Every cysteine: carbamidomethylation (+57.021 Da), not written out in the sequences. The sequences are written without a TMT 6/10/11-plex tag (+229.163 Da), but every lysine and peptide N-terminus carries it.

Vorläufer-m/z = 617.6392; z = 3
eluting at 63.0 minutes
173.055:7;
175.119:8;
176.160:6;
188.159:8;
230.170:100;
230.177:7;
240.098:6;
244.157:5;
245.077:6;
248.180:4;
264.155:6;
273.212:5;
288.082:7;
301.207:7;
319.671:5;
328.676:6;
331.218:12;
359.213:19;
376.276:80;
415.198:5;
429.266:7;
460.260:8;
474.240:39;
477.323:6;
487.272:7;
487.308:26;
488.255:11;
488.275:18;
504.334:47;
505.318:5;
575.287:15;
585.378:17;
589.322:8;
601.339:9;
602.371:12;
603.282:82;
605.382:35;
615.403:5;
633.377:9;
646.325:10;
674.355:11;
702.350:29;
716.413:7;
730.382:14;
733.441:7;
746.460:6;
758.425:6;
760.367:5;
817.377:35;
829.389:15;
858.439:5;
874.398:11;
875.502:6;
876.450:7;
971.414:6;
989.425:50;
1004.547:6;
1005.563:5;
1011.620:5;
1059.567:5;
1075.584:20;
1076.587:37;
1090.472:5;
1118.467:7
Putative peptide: EDEVDGDEQTQK (confidence 99%)
PTMs: only the fixed ones | Backbone bonds with an ion: 11 of 11
Marked peaks:
230.170  tag ion
603.282  b(3)
376.276  y(1)
989.425  b(7)
504.334  y(2)
474.240  b(2)
605.382  y(3)
817.377  b(5)
702.350  b(4)
487.308  y(2)-NH3
359.213  b(1)
575.287  y(8)++
331.218  a(1)
674.355  a(4)
874.398  b(6)
288.082  DGD internal
1118.467  b(8)
716.413  y(4)-NH3
173.055  DG internal
733.441  y(4)
971.414  b(7)-H2O
245.077  DE internal
244.157  y(2)-NH3++
1090.472  a(8)

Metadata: The sample material stems from Sus scrofa domesticus. The sample: material: lung tissue; tmt mix: control and hydrogen sulfide inhalation lung samples; fraction: fraction 4. The proteins were cleaved with trypsin. Instrument: Orbitrap Fusion Lumos; fragmentation: HCD.